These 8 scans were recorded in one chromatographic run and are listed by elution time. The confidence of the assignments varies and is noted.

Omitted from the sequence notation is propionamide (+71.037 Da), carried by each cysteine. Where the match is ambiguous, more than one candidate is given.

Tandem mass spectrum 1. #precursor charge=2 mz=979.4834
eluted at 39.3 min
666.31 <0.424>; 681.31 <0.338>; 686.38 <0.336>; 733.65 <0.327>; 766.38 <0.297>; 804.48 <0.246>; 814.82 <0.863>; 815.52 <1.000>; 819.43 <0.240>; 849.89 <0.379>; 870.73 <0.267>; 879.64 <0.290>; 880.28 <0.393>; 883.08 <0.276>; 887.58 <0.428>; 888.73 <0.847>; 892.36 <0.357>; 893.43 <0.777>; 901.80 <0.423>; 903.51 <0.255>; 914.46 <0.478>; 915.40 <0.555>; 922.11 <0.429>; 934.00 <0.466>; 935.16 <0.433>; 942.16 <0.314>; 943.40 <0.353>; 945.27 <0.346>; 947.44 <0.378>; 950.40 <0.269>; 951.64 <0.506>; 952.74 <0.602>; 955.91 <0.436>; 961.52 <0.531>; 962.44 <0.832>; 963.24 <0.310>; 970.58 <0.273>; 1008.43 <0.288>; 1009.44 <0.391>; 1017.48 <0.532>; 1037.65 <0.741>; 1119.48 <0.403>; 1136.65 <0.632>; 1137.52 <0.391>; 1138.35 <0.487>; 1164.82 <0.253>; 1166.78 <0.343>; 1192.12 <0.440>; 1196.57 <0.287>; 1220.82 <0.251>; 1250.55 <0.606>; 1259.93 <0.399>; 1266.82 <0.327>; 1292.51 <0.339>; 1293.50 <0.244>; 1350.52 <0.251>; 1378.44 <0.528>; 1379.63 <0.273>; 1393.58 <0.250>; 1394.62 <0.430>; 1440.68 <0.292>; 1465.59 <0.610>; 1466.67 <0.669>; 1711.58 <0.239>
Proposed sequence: SLEYSELQDKVTSTETK
Certainty: 99%
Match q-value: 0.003
Protein's organism: Mus musculus
Stretches of unproven order: S1-L2, E6-L7, K10-V11, S13-K17
Assignments:
ion	m/z
y6	666.31
b7-H2O	804.48
y14^2	814.82
y15^2	879.64
y8	893.43
b8	950.40
p-H2O^2	970.58
y9	1008.43
y10	1136.65
y10 iso1	1137.52
b11	1292.51
b11 iso1	1293.50
y12	1378.44
y12 iso1	1379.63
b12	1393.58
y13	1465.59
y13 iso1	1466.67

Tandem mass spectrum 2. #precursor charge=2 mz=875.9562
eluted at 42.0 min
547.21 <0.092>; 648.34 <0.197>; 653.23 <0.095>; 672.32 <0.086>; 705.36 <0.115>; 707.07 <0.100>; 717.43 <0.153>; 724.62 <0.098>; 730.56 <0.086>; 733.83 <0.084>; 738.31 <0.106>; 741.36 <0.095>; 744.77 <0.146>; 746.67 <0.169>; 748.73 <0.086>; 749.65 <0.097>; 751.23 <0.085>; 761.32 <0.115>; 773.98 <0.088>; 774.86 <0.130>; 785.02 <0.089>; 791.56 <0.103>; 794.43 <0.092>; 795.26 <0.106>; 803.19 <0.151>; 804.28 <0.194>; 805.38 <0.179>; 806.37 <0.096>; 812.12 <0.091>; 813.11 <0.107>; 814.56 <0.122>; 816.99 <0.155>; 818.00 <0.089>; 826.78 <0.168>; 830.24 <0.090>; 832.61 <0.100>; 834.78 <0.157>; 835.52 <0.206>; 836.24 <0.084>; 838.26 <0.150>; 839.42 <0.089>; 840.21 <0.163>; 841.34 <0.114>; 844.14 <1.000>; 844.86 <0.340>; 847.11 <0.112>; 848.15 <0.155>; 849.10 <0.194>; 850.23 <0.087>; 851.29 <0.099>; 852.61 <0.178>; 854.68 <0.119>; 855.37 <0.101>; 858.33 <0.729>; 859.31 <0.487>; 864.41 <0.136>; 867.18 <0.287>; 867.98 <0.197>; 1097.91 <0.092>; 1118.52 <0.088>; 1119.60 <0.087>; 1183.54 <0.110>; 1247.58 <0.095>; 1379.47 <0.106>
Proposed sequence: unidentified

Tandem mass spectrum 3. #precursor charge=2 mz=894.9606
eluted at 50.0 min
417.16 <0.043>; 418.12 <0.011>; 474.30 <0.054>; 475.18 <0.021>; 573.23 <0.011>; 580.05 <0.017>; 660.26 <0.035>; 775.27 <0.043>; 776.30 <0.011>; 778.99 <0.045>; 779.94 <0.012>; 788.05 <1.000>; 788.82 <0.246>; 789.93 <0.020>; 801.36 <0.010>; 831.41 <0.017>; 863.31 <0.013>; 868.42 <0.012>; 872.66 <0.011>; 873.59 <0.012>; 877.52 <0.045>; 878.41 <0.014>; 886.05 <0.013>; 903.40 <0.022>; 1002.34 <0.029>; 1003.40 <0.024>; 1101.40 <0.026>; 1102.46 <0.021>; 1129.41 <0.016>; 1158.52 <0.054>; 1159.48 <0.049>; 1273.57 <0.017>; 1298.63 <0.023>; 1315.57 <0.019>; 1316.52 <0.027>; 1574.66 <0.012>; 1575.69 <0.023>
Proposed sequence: TIPGFDGVVKDADEAVR
Certainty: 99%
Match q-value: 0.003
Protein's organism: Mus musculus
Stretches of unproven order: T1-I2, P3-D6, G7-V8, D11-D13, E14-R17
Assignments:
ion	m/z
y4	474.30
y4 iso1	475.18
y7	775.27
y7 iso1	776.30
y15-H2O^2	778.99
y15^2	788.05
b9-H2O	868.42
y8	903.40
y9	1002.34
y11	1158.52
y11 iso1	1159.48
b13-NH3	1298.63
b13	1315.57

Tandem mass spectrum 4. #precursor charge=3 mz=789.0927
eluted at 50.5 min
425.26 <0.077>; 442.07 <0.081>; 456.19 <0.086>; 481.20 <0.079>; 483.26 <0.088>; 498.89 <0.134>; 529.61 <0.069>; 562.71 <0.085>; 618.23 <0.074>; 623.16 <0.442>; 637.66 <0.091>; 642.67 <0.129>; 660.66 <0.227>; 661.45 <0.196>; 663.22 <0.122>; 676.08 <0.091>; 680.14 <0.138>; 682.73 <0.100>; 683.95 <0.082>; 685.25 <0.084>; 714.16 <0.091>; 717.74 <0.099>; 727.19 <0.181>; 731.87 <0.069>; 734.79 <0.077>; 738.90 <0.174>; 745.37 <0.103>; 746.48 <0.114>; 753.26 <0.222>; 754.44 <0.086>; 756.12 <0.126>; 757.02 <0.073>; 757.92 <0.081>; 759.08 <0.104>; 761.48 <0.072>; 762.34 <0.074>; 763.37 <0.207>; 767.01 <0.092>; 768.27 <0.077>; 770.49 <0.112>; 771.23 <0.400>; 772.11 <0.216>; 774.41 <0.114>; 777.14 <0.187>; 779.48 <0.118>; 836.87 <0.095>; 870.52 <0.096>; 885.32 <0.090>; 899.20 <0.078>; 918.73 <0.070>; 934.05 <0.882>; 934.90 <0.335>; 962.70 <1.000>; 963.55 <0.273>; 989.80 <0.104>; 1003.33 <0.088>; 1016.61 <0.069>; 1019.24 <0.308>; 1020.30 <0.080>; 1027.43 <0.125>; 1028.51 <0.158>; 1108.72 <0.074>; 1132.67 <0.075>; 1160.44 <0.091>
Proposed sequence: QSLLGPPPVGVPINPSQLN(+0.98)HSGR
Certainty: 70%
Also possible: QSLLGPPPVGVPINPSQ(+0.98)LNHSGR 10%; QSLLGPPPVGVPIN(+0.98)PSQLNHSGR 5%
Same sequence; the site is what is uncertain.
Protein's organism: Mus musculus
Assignments, taking the likeliest candidate:
ion	m/z
b4-NH3	425.26
y4	456.19
b5-H2O	481.20
y18^3	623.16
y14^2	738.90
y16^2	836.87
y18^2	934.05
y19^2	962.70
y20^2	1019.24

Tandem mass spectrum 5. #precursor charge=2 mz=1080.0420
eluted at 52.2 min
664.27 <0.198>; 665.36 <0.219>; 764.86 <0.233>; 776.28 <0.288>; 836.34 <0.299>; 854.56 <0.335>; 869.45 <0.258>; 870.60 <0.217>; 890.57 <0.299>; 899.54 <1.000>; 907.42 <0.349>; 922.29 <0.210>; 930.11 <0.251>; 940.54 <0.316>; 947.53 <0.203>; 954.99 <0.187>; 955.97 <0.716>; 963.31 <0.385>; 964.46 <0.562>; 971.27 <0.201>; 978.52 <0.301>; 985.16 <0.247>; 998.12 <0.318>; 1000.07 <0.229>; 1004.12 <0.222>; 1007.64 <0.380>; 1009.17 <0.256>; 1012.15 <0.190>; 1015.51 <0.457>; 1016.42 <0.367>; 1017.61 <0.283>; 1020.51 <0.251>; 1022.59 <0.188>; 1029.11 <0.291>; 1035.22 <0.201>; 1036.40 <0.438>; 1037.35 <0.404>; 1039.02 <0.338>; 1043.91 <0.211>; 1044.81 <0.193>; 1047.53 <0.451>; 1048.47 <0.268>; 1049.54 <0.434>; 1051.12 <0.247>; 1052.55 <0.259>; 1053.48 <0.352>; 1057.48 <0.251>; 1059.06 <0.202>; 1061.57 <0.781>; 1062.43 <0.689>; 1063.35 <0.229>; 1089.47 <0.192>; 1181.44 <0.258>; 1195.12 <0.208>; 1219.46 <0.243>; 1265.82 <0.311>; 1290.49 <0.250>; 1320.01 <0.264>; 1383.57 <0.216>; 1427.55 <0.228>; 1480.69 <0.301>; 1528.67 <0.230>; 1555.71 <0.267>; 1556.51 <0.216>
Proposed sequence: TFIGPDTHAIQAMGDKIESK
Certainty: 99%
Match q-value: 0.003
Protein's organism: Mus musculus
Stretches of unproven order: T1-F2, G4-D6, G14-D15, K16-K20
Assignments:
ion	m/z
y14^2	764.86
y7	776.28
b8	869.45
y17^2	899.54
y8	907.42
b9-H2O	922.29
b9	940.54
y18^2	955.97
y9	978.52
b10	1053.48
y10-NH3	1089.47
b11	1181.44
y11	1219.46
y12	1290.49
b13	1383.57
y13	1427.55
y14	1528.67
b15	1555.71
b15 iso1	1556.51

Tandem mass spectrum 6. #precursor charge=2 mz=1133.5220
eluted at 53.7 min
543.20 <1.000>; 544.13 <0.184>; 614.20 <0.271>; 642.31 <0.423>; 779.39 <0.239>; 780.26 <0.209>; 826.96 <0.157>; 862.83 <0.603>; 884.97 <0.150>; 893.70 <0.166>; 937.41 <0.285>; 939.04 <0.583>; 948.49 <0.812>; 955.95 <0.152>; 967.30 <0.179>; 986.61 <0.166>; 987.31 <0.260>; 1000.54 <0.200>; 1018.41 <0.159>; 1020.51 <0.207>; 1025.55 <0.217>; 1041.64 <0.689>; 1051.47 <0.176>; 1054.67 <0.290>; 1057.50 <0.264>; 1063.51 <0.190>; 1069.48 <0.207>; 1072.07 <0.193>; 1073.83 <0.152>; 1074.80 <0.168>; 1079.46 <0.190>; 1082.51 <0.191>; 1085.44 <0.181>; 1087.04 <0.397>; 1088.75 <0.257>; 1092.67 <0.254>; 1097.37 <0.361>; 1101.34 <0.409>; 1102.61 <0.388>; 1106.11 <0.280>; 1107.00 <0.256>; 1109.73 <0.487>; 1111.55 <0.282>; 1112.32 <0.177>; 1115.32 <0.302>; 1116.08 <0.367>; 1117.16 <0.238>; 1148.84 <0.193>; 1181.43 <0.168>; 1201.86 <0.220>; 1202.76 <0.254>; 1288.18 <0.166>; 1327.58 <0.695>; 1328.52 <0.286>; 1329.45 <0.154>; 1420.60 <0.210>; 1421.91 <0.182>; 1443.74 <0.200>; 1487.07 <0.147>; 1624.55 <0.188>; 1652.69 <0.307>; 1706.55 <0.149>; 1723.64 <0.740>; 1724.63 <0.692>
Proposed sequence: SPWGDAPIDFENSAHVPCPR
Certainty: 99%
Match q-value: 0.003
Protein's organism: Mus musculus
Stretches of unproven order: S1-P2, G4-A6, P7-D9, F10-E11, S13-A14, V16-R20
Assignments:
ion	m/z
y4 or b5	543.20
b6	614.20
y5	642.31
y6	779.39
y14^2	826.96
y15^2 or b16^2	862.83
y8	937.41
y17^2	948.49
y18^2	1041.64
y9	1051.47
y11	1327.58
y11 iso1	1328.52
b15	1624.55
y14	1652.69
y15 or b16	1723.64

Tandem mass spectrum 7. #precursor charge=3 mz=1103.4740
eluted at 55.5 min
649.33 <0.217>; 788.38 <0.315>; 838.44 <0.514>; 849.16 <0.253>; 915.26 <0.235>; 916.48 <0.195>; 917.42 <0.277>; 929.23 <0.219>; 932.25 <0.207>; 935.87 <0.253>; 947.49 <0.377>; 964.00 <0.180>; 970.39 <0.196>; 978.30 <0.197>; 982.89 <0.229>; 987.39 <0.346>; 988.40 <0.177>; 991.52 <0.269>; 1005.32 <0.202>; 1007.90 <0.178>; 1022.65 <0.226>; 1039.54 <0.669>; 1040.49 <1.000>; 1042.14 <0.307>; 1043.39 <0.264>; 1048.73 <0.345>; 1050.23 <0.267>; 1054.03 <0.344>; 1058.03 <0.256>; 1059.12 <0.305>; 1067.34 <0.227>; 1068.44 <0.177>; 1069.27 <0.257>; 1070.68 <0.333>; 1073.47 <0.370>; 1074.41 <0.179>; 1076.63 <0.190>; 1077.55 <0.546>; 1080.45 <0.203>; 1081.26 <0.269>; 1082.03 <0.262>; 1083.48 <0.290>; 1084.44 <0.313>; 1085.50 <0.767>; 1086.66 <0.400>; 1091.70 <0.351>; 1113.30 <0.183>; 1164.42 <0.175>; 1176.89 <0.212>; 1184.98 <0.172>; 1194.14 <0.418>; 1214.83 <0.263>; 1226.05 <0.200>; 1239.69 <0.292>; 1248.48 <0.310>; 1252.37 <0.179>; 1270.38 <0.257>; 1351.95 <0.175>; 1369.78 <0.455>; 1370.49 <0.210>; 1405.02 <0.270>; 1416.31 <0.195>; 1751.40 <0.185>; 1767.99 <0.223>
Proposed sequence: no confident match

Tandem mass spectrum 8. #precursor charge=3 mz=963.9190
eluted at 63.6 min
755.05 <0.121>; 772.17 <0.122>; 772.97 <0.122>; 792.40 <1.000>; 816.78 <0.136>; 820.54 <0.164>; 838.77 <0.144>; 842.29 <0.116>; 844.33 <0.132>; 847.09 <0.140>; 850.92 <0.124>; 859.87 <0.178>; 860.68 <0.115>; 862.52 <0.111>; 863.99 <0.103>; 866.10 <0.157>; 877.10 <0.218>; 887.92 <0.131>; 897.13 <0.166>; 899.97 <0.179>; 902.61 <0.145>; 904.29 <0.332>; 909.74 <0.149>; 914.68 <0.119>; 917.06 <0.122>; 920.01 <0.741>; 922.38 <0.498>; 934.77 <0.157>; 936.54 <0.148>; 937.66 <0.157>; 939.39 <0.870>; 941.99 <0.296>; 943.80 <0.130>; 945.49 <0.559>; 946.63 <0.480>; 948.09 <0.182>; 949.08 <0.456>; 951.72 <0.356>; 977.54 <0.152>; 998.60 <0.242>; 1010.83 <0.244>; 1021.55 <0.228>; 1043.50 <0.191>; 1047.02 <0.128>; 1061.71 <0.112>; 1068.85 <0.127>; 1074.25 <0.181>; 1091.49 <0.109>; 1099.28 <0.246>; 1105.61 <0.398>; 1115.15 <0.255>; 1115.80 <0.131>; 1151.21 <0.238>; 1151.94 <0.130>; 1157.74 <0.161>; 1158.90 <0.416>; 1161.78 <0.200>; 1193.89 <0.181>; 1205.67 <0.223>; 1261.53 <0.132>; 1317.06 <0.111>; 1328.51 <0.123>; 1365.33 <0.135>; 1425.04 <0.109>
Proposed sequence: unidentified

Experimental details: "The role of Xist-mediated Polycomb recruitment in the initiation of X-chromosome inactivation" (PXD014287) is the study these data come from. The material is from Mus musculus. The study asks how Xist RNA repeat regions recruit Polycomb complexes during the start of X-chromosome loss of activity, using Xist-inducible mutants in male mouse embryonic stem cells. ChIRP-MS captured the proteins bound to full-length Xist and to Xist lacking the B and C repeats after doxycycline induction at day 3 of differentiation, with uninduced full-length cells as the negative control. Only one run, the ΔB+C induced sample, is deposited here. Sample details: strain: male embryonic stem cells, Xist-TetOP; material: differentiating embryonic stem cells; treatment: doxycycline (Xist induction); dose: 1.5 µg/ml; time: day 3 of differentiation; medium: LIF withdrawal differentiation medium (DMEM, 10% FBS); extract: Xist ChIRP pull-down, SDS-PAGE separated. Proteolytic enzyme: trypsin. Instrument for these spectra: LTQ Orbitrap Velos. Fragment masses are of low resolution, good to about 0.5 m/z.